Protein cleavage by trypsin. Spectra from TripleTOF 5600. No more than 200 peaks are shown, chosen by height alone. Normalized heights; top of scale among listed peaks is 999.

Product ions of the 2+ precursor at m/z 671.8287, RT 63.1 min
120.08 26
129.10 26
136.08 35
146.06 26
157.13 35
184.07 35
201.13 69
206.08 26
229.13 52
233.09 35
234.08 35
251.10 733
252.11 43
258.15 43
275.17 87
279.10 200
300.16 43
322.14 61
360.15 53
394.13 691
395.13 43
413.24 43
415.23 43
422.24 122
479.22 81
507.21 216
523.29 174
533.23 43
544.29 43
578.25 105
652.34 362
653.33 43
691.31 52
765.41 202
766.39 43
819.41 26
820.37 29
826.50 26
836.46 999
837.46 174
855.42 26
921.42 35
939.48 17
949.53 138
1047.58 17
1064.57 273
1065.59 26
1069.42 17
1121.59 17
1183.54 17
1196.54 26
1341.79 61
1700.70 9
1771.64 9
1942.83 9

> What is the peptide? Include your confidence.
* DYDIAIETFQK: 0.99

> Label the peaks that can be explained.
836.46  y(7)
251.10  a(2)
394.13  b(3)
652.34  y(5)
1064.57  y(9)
507.21  b(4)
765.41  y(6)
279.10  b(2)
523.29  y(4)
837.46  y(7) M+1
949.53  y(8)
422.24  y(3)
578.25  b(5)
275.17  y(2)
300.16  int DIA
258.15  y(2)-NH3
395.13  b(3) M+1
413.24  int DIAI
136.08  Y immonium
921.42  b(8)
820.37  b(7)
129.10  y(1)-H2O
819.41  y(7)-NH3
1065.59  y(9) M+1
1196.54  b(10)

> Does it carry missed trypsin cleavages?
Count: 0.